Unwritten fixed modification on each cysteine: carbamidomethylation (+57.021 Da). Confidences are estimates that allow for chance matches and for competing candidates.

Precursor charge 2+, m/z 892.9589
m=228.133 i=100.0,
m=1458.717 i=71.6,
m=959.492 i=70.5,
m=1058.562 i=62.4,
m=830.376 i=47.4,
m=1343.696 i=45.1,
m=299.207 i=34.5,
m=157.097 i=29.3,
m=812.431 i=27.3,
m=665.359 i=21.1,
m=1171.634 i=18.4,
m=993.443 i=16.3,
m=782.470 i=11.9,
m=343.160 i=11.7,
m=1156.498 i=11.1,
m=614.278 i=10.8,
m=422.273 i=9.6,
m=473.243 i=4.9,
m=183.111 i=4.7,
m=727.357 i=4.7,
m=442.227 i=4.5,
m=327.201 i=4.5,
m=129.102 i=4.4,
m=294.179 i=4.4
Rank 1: VGAVDGDIVFFGADKFK
Confidence: 90%
Modifications: none; Molecular formula: C84H125N19O24; Calculated mass: 1783.9145 Da; Precursor mass error: -6.3 ppm; Bond coverage: 11 of 16; Source protein: Aspartate--tRNA(Asp/Asn) ligase (aspS, Q88NJ4); Location: 387-403; Species: Pseudomonas putida; Stretches of unproven order: V1-G2, G6-D7, G12-D14, F16-K17
Assigned peaks:
| m/z | ion |
|---|---|
| 129.102 | a2+ |
| 157.097 | b2+ |
| 228.133 | b3+ |
| 294.179 | y2+ |
| 299.207 | a4+ |
| 327.201 | b4+ |
| 343.160 | GAVD internal |
| 422.273 | y3+ |
| 442.227 | b5+ |
| 614.278 | b7+ |
| 665.359 | y6+ |
| 727.357 | b8+ |
| 812.431 | y7+ |
| 959.492 | y8+ |
| 1058.562 | y9+ |
| 1171.634 | y10+ |
| 1343.696 | y12+ |
| 1458.717 | y13+ |

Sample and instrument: The sample comes from Pseudomonas putida KT2440. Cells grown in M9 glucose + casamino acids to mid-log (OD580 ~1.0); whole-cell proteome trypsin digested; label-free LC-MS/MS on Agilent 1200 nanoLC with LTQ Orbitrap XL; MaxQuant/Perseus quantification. Recorded for this sample: strain: PaW85 (KT2440 isogenic); material: whole cells; genotype: wild type; medium: M9 glucose + casamino acids; time: mid-log phase. The peptides come from proteins digested with trypsin. Recorded on LTQ Orbitrap XL.